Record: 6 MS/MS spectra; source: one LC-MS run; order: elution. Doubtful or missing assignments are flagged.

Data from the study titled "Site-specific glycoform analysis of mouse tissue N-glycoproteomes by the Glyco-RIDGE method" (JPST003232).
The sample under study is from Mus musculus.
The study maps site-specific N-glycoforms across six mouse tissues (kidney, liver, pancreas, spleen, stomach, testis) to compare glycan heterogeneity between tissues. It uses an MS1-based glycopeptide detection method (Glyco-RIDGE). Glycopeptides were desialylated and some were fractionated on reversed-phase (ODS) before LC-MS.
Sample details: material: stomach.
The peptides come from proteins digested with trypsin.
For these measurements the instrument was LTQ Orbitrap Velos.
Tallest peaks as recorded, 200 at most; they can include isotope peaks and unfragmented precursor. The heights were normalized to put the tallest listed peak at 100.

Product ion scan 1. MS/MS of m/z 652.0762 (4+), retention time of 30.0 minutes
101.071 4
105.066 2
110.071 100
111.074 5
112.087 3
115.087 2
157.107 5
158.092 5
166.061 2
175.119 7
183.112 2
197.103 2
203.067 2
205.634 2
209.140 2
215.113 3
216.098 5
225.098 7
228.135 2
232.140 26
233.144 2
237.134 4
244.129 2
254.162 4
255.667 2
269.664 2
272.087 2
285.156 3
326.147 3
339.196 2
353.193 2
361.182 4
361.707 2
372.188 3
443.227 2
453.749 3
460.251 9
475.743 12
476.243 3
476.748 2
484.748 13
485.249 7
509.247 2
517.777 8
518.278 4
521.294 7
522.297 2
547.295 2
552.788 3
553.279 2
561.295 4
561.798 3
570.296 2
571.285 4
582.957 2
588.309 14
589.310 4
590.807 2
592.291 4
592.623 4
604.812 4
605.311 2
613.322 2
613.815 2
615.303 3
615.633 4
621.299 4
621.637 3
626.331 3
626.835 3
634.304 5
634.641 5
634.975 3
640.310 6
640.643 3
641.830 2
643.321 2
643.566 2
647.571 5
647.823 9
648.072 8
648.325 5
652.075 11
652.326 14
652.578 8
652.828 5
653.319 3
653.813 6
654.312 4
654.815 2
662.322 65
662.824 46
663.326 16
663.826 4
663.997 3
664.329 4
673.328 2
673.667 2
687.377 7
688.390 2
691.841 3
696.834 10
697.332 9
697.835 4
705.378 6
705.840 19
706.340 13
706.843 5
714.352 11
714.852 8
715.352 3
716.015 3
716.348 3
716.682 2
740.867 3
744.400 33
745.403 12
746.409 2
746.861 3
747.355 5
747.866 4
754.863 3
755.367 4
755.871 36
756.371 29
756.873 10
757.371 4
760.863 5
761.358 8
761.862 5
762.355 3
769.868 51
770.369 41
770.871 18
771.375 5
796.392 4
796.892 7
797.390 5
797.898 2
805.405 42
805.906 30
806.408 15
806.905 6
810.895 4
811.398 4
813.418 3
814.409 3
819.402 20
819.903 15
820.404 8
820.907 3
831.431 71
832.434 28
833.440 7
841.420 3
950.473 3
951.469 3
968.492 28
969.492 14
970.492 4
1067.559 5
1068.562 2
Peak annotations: 175.12 = y1 +R, 232.14 = y2 +G, 361.18 = y3 +E, 460.25 = y4 +V, 588.31 = y5 +Q, 687.38 = y6 +V, 744.40 = y7 +G, 831.43 = y8 +S, 968.49 = y9 +H, 484.75 = y9²⁺, 1067.56 = y10 +V, 641.83 = y12²⁺ +SQ, 254.16 = b2 +RP, 205.63 = b3²⁺ +R, 269.66 = b4²⁺ +Q, 361.71 = b6²⁺ +PS, 453.75 = b8²⁺ +PS, 517.78 = b9²⁺ +Q, 561.30 = b10²⁺ +S, 604.81 = b11²⁺ +S, 662.32 = b12²⁺ +D, 705.84 = b13²⁺ +S, 769.87 = b14²⁺ +Q, 819.40 = b15²⁺ +V, 592.29 = b16³⁺ +H, 621.30 = b17³⁺ +S, 640.31 = b18³⁺ +G, 673.33 = b19³⁺ +V, 716.02 = b20³⁺ +Q, 157.11 = y1-H2O, 158.09 = y1-NH3, 215.11 = y2-NH3, 443.23 = y4-NH3, 570.30 = y5-H2O, 571.29 = y5-NH3, 813.42 = y8-H2O, 814.41 = y8-NH3, 950.47 = y9-H2O, 951.47 = y9-NH3, 475.74 = y9-H2O²⁺, 237.13 = b2-NH3, 521.29 = b4-NH3, 705.38 = b6-NH3, 353.19 = b6-NH3²⁺, 653.81 = b12-NH3²⁺, 696.83 = b13-H2O²⁺, 760.86 = b14-H2O²⁺, 761.36 = b14-NH3²⁺, 810.90 = b15-NH3²⁺, 647.57 = precursor-H2O⁴⁺, 647.82 = precursor-NH3⁴⁺, 652.08 = precursor⁴⁺, 197.10 = internal-HS-CO, 203.07 = internal-SD, 216.10 = internal-SQ, 225.10 = internal-HS, 228.14 = internal-QV, 244.13 = internal-SGV, 285.16 = internal-GVQ, 372.19 = internal-SGVQ, 101.07 = imm Q, 110.07 = imm H, 112.09 = imm R-NH3, 111.07 = imm H 13C, 233.14 = y2 13C, 476.24 = y9-H2O²⁺ 13C, 476.75 = y9-H2O²⁺ 13C2, 485.25 = y9²⁺ 13C, 518.28 = b9²⁺ 13C, 522.30 = b4-NH3 13C, 561.80 = b10²⁺ 13C, 589.31 = y5 13C, 592.62 = b16³⁺ 13C, 605.31 = b11²⁺ 13C, 621.64 = b17³⁺ 13C, 640.64 = b18³⁺ 13C, 648.07 = precursor-NH3⁴⁺ 13C, 648.33 = precursor-NH3⁴⁺ 13C2, 652.33 = precursor⁴⁺ 13C, 652.58 = precursor⁴⁺ 13C2, 652.83 = precursor⁴⁺ 13C3, 654.31 = b12-NH3²⁺ 13C, 654.82 = b12-NH3²⁺ 13C2, 662.82 = b12²⁺ 13C, 663.33 = b12²⁺ 13C2, 663.83 = b12²⁺ 13C3, 673.67 = b19³⁺ 13C, 697.33 = b13-H2O²⁺ 13C, 697.84 = b13-H2O²⁺ 13C2, 706.34 = b13²⁺ 13C, 706.84 = b13²⁺ 13C2, 716.35 = b20³⁺ 13C, 716.68 = b20³⁺ 13C2, 745.40 = y7 13C, 746.41 = y7 13C2, 761.86 = b14-NH3²⁺ 13C, 770.37 = b14²⁺ 13C, 770.87 = b14²⁺ 13C2, 771.38 = b14²⁺ 13C3, 811.40 = b15-NH3²⁺ 13C, 819.90 = b15²⁺ 13C, 820.40 = b15²⁺ 13C2, 820.91 = b15²⁺ 13C3, 832.43 = y8 13C, 833.44 = y8 13C2, 969.49 = y9 13C, 970.49 = y9 13C2, 1068.56 = y10 13C
Candidates, best first:
#1 RPRQPSPSQSSDSQVHSGVQVEGR (prob. 99%)
Modified residues: none
Bonds covered: 20 of 23
Observed mass: 2604.276 Da

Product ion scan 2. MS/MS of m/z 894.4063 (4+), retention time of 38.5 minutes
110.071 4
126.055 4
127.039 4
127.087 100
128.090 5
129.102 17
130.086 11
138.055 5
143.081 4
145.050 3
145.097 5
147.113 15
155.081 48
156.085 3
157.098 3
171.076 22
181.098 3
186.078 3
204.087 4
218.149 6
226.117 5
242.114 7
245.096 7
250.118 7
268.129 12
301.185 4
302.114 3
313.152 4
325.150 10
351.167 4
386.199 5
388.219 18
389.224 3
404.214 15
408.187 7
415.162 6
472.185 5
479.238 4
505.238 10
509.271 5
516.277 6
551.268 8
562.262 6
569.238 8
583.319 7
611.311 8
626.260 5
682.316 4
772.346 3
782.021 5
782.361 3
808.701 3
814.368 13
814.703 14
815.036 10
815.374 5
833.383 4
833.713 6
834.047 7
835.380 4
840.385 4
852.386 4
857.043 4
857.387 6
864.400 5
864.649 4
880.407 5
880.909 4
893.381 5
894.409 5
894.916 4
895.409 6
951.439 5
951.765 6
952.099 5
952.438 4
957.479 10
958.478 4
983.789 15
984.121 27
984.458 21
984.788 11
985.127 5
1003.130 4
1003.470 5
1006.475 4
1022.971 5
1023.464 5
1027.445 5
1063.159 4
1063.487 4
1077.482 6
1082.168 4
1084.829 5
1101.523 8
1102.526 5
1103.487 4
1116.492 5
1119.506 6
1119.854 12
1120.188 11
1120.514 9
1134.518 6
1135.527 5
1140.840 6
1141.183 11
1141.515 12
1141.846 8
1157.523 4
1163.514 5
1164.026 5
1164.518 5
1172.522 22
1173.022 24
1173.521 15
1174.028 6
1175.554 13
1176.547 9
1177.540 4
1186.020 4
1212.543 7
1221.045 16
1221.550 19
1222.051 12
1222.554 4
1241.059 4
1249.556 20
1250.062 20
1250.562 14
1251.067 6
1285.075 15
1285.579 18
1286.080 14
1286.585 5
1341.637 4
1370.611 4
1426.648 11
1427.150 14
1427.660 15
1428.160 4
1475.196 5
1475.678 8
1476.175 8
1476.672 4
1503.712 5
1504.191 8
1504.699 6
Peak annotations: 147.11 = y1 +K, 218.15 = y2 +A, 388.22 = y4 +P(ox)G, 516.28 = y6 +GA, 957.48 = y10, 479.24 = y10²⁺, 1101.52 = y12 +GS, 551.27 = y12²⁺, 1022.97 = y22²⁺, 682.32 = y22³⁺, 1172.52 = y25²⁺ +P(ox)GE, 782.02 = y25³⁺, 1221.05 = y26²⁺ +P, 814.37 = y26³⁺, 1249.56 = y27²⁺ +G, 833.38 = y27³⁺, 1285.08 = y28²⁺ +A, 857.04 = y28³⁺, 1341.64 = y29²⁺ +L, 1426.65 = y31²⁺ +P(ox)G, 951.44 = y31³⁺, 1475.20 = y32²⁺ +P, 983.79 = y32³⁺, 1503.71 = y33²⁺ +G, 1140.84 = y37³⁺, 155.08 = b2 +GP, 268.13 = b3 +P(ox), 325.15 = b4 +G, 569.24 = b6 +PM(ox), 626.26 = b7 +G, 1006.48 = b11, 1077.48 = b12 +A, 1134.52 = b13 +G, 1063.16 = b35³⁺, 129.10 = y1-H2O, 130.09 = y1-NH3, 1212.54 = y13-H2O, 1163.51 = y25-H2O²⁺, 1241.06 = y27-NH3²⁺, 250.12 = b3-H2O, 505.24 = b6-CH4SO, 562.26 = b7-CH4SO, 1116.49 = b13-H2O, 127.09 = a2, 894.41 = precursor⁴⁺, 143.08 = internal-P(ox)G-CO, 171.08 = internal-P(ox)G, 226.12 = internal-AGP, 242.11 = internal-P(ox)GA, 245.10 = internal-PM(ox), 302.11 = internal-GPM(ox), 313.15 = internal-AP(ox)GA, 415.16 = internal-P(ox)GPM(ox), 472.19 = internal-P(ox)GPM(ox)G, 509.27 = internal-PP(ox)GLAG, 128.09 = a2 13C, 156.09 = b2 13C, 389.22 = y4 13C, 782.36 = y25³⁺ 13C, 814.70 = y26³⁺ 13C, 815.04 = y26³⁺ 13C2, 815.37 = y26³⁺ 13C3, 833.71 = y27³⁺ 13C, 834.05 = y27³⁺ 13C2, 951.77 = y31³⁺ 13C, 952.10 = y31³⁺ 13C2, 952.44 = y31³⁺ 13C3, 958.48 = y10 13C, 984.12 = y32³⁺ 13C, 984.46 = y32³⁺ 13C2, 984.79 = y32³⁺ 13C3, 1023.46 = y22²⁺ 13C, 1063.49 = b35³⁺ 13C, 1102.53 = y12 13C, 1135.53 = b13 13C, 1141.18 = y37³⁺ 13C, 1141.52 = y37³⁺ 13C2, 1141.85 = y37³⁺ 13C3, 1173.02 = y25²⁺ 13C, 1173.52 = y25²⁺ 13C2, 1174.03 = y25²⁺ 13C3, 1221.55 = y26²⁺ 13C, 1222.05 = y26²⁺ 13C2, 1222.55 = y26²⁺ 13C3, 1250.06 = y27²⁺ 13C, 1250.56 = y27²⁺ 13C2, 1251.07 = y27²⁺ 13C3, 1285.58 = y28²⁺ 13C, 1286.08 = y28²⁺ 13C2, 1286.59 = y28²⁺ 13C3, 1427.15 = y31²⁺ 13C, 1427.66 = y31²⁺ 13C2, 1428.16 = y31²⁺ 13C3
Candidates, best first:
#1 GPP(ox)GPM(ox)GPP(ox)GLAGPP(ox)GESGREGSP(ox)GAEGSP(ox)GRDGAP(ox)GAK (prob. 20%)
#2 GPP(ox)GP(ox)MGPP(ox)GLAGPP(ox)GESGREGSP(ox)GAEGSP(ox)GRDGAP(ox)GAK (prob. 15%)
#3 something unlisted (prob. 65%)
Positional isomers that this scan does not fully resolve.
Observed mass: 3573.596 Da

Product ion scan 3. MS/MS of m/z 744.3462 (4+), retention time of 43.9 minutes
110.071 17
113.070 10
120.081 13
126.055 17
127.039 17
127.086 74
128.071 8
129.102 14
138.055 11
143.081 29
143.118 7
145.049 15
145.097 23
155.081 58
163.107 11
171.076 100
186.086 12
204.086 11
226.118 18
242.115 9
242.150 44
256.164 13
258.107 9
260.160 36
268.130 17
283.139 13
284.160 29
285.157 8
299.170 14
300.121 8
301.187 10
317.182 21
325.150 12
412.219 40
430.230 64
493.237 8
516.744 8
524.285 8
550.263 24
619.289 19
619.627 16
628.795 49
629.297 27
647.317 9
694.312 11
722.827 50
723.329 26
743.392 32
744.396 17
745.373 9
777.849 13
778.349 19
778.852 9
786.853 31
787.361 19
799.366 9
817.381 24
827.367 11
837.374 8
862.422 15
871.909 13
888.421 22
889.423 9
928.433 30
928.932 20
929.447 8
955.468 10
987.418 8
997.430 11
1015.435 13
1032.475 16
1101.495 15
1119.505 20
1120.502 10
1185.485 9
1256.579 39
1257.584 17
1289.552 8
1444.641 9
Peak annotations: 260.16 = y2 +P(ox)K, 317.18 = y3 +G, 430.23 = y4 +P(ox), 1256.58 = y13, 628.80 = y13²⁺, 694.31 = y14²⁺ +M, 1444.64 = y15 +G, 722.83 = y15²⁺, 786.85 = y16²⁺ +Q, 871.91 = y18²⁺ +GL, 928.43 = y19²⁺ +P(ox), 619.29 = y19³⁺, 155.08 = b2 +GP, 226.12 = b3 +A, 283.14 = b4 +G, 493.24 = b6 +P(ox)P, 550.26 = b7 +G, 647.32 = b8 +P, 817.38 = b10 +P(ox)G, 888.42 = b11 +A, 1032.48 = b13 +SG, 1119.51 = b14 +S, 129.10 = y1-H2O, 242.15 = y2-H2O, 299.17 = y3-H2O, 412.22 = y4-H2O, 777.85 = y16-H2O²⁺, 778.35 = y16-NH3²⁺, 799.37 = b10-H2O, 1101.50 = b14-H2O, 127.09 = a2, 143.08 = internal-GP(ox)-CO, 171.08 = internal-GP(ox), 186.09 = internal-QG, 242.12 = internal-AGP(ox), 258.11 = internal-GSP(ox), 268.13 = internal-GP(ox)P, 284.16 = internal-P(ox)GL, 325.15 = internal-GP(ox)PG, 619.63 = y19³⁺ 13C, 629.30 = y13²⁺ 13C, 723.33 = y15²⁺ 13C, 778.85 = y16-NH3²⁺ 13C, 787.36 = y16²⁺ 13C, 889.42 = b11 13C, 928.93 = y19²⁺ 13C, 1120.50 = b14 13C, 1257.58 = y13 13C
Candidates, best first:
#1 GPAGP(ox)PGPP(ox)GASGSP(ox)GLQGMP(ox)GERGGP(ox)GSP(ox)GP(ox)K (prob. 75%)
#2 something unlisted (prob. 25%)
Observed mass: 2973.356 Da

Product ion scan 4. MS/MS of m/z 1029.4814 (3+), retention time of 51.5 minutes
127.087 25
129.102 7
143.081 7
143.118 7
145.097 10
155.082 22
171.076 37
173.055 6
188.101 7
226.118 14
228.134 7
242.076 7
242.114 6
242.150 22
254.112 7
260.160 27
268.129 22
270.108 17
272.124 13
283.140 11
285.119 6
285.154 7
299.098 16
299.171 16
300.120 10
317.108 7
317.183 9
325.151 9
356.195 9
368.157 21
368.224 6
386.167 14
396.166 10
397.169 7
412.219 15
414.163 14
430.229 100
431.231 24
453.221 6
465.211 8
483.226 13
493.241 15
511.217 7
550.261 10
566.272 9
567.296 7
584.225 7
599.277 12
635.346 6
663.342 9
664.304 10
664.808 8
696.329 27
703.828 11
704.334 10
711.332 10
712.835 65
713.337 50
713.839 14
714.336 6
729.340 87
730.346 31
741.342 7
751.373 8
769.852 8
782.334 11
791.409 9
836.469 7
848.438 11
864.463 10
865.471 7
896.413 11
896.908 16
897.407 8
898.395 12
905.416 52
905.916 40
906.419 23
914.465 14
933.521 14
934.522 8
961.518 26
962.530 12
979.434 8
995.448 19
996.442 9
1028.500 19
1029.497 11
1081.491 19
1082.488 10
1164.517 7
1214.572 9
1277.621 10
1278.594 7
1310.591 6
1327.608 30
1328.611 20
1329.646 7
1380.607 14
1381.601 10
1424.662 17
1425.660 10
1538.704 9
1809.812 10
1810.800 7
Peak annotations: 260.16 = y2 +P(ox)K, 317.18 = y3 +G, 430.23 = y4 +P(ox), 729.34 = y7 +P(ox)GE, 914.47 = y9 +GK, 1214.57 = y12 +GEN, 1327.61 = y13 +P(ox), 664.30 = y13²⁺, 1424.66 = y14 +P, 712.84 = y14²⁺, 741.34 = y15²⁺ +G, 1538.70 = y16 +G, 769.85 = y16²⁺, 1809.81 = y19 +P(ox)GT, 905.42 = y19²⁺, 173.06 = b2 +GD, 317.11 = b4 +SG, 414.16 = b5 +P, 584.23 = b7 +P(ox)G, 979.43 = b11, 1164.52 = b13 +QG, 1277.62 = b14 +I, 129.10 = y1-H2O, 242.15 = y2-H2O, 299.17 = y3-H2O, 412.22 = y4-H2O, 599.28 = y6-NH3, 711.33 = y7-H2O, 1310.59 = y13-NH3, 703.83 = y14-H2O²⁺, 896.41 = y19-H2O²⁺, 896.91 = y19-NH3²⁺, 242.08 = b3-H2O, 299.10 = b4-H2O, 386.17 = a5, 127.09 = internal-GP-CO, 143.08 = internal-P(ox)G-CO, 155.08 = internal-GP, 171.08 = internal-P(ox)G, 226.12 = internal-PQ, 242.11 = internal-SGP, 254.11 = internal-P(ox)GT-H2O, 268.13 = internal-GPP(ox), 272.12 = internal-P(ox)GT, 283.14 = internal-GPQ, 300.12 = internal-P(ox)GE, 325.15 = internal-GPP(ox)G, 356.20 = internal-GLQG, 397.17 = internal-PP(ox)GE, 493.24 = internal-PP(ox)GPQ, 511.22 = internal-PP(ox)GEN, 550.26 = internal-PP(ox)GPQG, 431.23 = y4 13C, 664.81 = y13²⁺ 13C, 704.33 = y14-H2O²⁺ 13C, 713.34 = y14²⁺ 13C, 713.84 = y14²⁺ 13C2, 714.34 = y14²⁺ 13C3, 730.35 = y7 13C, 897.41 = y19-NH3²⁺ 13C, 905.92 = y19²⁺ 13C, 906.42 = y19²⁺ 13C2, 1328.61 = y13 13C, 1425.66 = y14 13C
Candidates, best first:
#1 GDSGPP(ox)GPQGLQGIP(ox)GTGGPP(ox)GENGKP(ox)GEP(ox)GP(ox)K (prob. 70%)
#2 something unlisted (prob. 30%)
Observed mass: 3085.422 Da

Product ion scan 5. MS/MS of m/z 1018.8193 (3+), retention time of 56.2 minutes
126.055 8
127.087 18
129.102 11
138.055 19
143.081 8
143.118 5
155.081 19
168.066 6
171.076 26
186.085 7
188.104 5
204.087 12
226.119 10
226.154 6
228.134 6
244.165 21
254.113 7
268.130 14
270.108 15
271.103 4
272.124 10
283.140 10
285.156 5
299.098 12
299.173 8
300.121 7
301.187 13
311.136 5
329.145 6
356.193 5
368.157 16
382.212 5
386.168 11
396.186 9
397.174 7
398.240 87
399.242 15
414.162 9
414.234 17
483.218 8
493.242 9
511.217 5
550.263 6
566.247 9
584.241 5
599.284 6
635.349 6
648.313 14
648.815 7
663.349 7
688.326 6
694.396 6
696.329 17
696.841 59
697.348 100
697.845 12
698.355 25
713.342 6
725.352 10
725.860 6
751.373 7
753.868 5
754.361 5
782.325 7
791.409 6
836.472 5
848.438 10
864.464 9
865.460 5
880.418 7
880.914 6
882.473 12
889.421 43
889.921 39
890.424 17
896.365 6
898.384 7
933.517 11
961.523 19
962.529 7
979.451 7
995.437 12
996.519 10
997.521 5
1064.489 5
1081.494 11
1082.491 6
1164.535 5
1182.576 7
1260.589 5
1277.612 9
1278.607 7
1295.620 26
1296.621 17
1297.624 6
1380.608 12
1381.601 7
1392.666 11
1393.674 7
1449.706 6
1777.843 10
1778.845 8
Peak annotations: 244.17 = y2 +PK, 301.19 = y3 +G, 398.24 = y4 +P, 697.35 = y7 +P(ox)GE, 882.47 = y9 +GK, 996.52 = y10 +N, 1182.58 = y12 +GE, 1295.62 = y13 +P(ox), 648.31 = y13²⁺, 1392.67 = y14 +P, 696.84 = y14²⁺, 1449.71 = y15 +G, 725.35 = y15²⁺, 753.87 = y16²⁺ +G, 1777.84 = y19 +P(ox)GT, 889.42 = y19²⁺, 414.16 = b5, 584.24 = b7 +P(ox)G, 979.45 = b11, 1164.54 = b13 +QG, 1277.61 = b14 +I, 129.10 = y1-H2O, 226.15 = y2-H2O, 864.46 = y9-H2O, 688.33 = y14-NH3²⁺, 880.42 = y19-H2O²⁺, 299.10 = b4-H2O, 1260.59 = b14-NH3, 386.17 = a5, 127.09 = internal-GP-CO, 143.08 = internal-P(ox)G-CO, 155.08 = internal-GP, 171.08 = internal-P(ox)G, 186.09 = internal-QG, 226.12 = internal-PQ, 254.11 = internal-P(ox)GT-H2O, 268.13 = internal-GPP(ox), 272.12 = internal-P(ox)GT, 283.14 = internal-GPQ, 299.17 = internal-QGL, 300.12 = internal-P(ox)GE, 329.15 = internal-P(ox)GTG, 356.19 = internal-GLQG, 396.19 = internal-P(ox)GPQ, 397.17 = internal-PP(ox)GE, 483.22 = internal-P(ox)GTGGP, 493.24 = internal-PP(ox)GPQ, 511.22 = internal-PP(ox)GEN, 550.26 = internal-PP(ox)GPQG, 399.24 = y4 13C, 648.82 = y13²⁺ 13C, 698.36 = y7 13C, 725.86 = y15²⁺ 13C, 865.46 = y9-H2O 13C, 880.91 = y19-H2O²⁺ 13C, 889.92 = y19²⁺ 13C, 890.42 = y19²⁺ 13C2, 997.52 = y10 13C, 1278.61 = b14 13C, 1296.62 = y13 13C, 1297.62 = y13 13C2, 1393.67 = y14 13C, 1778.85 = y19 13C
Candidates, best first:
#1 GDSGPP(ox)GPQGLQGIP(ox)GTGGPP(ox)GENGKP(ox)GEPGPK (prob. 60%)
#2 GDSGPP(ox)GPQGLQGIP(ox)GTGGPP(ox)GENGKPGEP(ox)GPK (prob. 10%)
#3 something unlisted (prob. 30%)
Positional isomers that this scan does not fully resolve.
Observed mass: 3053.436 Da

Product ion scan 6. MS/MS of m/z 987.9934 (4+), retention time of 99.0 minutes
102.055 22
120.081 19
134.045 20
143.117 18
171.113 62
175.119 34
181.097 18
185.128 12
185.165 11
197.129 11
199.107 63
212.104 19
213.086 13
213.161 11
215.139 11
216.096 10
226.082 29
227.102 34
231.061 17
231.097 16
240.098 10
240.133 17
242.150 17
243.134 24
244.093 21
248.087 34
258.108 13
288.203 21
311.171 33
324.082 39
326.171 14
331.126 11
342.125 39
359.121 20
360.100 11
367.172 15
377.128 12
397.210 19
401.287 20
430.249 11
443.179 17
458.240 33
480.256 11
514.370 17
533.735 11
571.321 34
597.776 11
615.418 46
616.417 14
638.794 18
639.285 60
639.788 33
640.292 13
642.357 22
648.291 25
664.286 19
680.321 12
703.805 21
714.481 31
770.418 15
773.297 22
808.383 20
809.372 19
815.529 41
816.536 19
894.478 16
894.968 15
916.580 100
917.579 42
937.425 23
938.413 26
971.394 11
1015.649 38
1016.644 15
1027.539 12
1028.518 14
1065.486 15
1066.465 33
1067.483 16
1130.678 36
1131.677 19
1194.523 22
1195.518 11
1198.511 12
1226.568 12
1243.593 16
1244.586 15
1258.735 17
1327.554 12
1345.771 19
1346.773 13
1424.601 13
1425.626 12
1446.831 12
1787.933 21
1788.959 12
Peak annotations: 175.12 = y1 +R, 288.20 = y2 +L, 401.29 = y3 +L, 514.37 = y4 +L, 615.42 = y5 +T, 714.48 = y6 +V, 815.53 = y7 +T, 916.58 = y8 +T, 1015.65 = y9 +V, 1130.68 = y10 +D, 1258.74 = y11 +Q, 1345.77 = y12 +S, 1787.93 = y16, 894.48 = y16²⁺, 197.13 = b2 +VP, 326.17 = b3 +E, 680.32 = b6 +PEQ, 808.38 = b7 +Q, 937.43 = b8 +E, 1066.47 = b9 +Q(deam), 1194.52 = b10 +Q, 1424.60 = b12 +TE, 331.13 = internal-SQD, 397.21 = internal-PTPT, 443.18 = internal-TPED, 102.06 = imm E, 616.42 = y5 13C, 816.54 = y7 13C, 917.58 = y8 13C, 1016.64 = y9 13C, 1131.68 = y10 13C, 1195.52 = b10 13C, 1346.77 = y12 13C
Candidates, best first:
#1 VPEPEQQEQ(deam)QTEVLEPTPTPEDTSQDVTTVTLLLR (prob. 55%)
#2 VPEPEQQ(deam)EQQTEVLEPTPTPEDTSQDVTTVTLLLR (prob. 20%)
#3 VPEPEQQEQQ(deam)TEVLEPTPTPEDTSQDVTTVTLLLR (prob. 10%)
Positional isomers that this scan does not fully resolve.
Protein: Smoothelin (Smtn, Q921U8)
Observed mass: 3947.944 Da